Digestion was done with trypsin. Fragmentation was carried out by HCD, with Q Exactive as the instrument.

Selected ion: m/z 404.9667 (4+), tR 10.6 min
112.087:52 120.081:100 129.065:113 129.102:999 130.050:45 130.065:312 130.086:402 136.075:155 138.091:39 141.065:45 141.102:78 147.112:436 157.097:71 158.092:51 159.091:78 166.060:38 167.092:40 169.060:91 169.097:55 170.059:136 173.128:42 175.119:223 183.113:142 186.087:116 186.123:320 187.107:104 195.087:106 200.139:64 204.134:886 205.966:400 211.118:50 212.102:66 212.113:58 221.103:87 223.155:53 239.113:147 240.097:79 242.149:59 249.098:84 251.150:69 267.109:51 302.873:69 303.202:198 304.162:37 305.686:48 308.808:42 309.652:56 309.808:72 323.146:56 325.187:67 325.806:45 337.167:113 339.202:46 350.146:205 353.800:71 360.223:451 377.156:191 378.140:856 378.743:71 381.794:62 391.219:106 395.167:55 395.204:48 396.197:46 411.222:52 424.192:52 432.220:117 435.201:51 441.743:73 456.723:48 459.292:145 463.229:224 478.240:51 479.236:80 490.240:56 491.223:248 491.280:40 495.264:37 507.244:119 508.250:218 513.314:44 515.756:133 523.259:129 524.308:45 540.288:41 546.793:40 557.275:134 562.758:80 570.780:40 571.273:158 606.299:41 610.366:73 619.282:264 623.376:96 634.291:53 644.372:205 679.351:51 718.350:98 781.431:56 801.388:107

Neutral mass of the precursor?
1615.838 Da, found by subtracting 1.00728 from the m/z and multiplying the difference by 4.

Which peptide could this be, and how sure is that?
QEHIQVTHGQVGVGK
Estimated confidence: very high
Could also be: -

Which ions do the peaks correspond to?
y1 147.112, y2 204.134, y3 303.202, y4 360.223, y5 459.292, y7 644.372, y8 781.431, y8 2+ 391.219, y9 2+ 441.743, y10 2+ 491.280, b3 395.167, b4 508.250, b9 2+ 515.756, y1-H2O 129.102, y1-NH3 130.086, y2-H2O 186.123, y2-NH3 187.107, y11-NH3 2+ 546.793, b2-H2O 240.097, b3-H2O 377.156, b3-NH3 378.140, b4-H2O 490.240, b4-NH3 491.223, b5-NH3 619.282, b5-H2O 2+ 309.652, b6-NH3 718.350, b8-H2O 2+ 478.240, b9-NH3 2+ 507.244, b10-H2O 2+ 570.780, b10-NH3 2+ 571.273, internal VG 157.097, internal GQ-CO 158.092, internal HG-CO 167.092, internal GQ 186.087, internal HG 195.087, internal TH-CO 211.118, internal TH-H2O 221.103, internal HI-CO 223.155, internal TH 239.113, internal IQ 242.149, internal EH-H2O 249.098, internal HI 251.150, internal EH 267.109, internal HGQ 323.146, internal VTHG 395.204, internal THGQ 424.192

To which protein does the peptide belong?
Titin (Ttn, A2ASS6), residues 684 to 698.

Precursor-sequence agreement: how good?
The calculated m/z comes out at 404.9680, for an error of -3.3 ppm.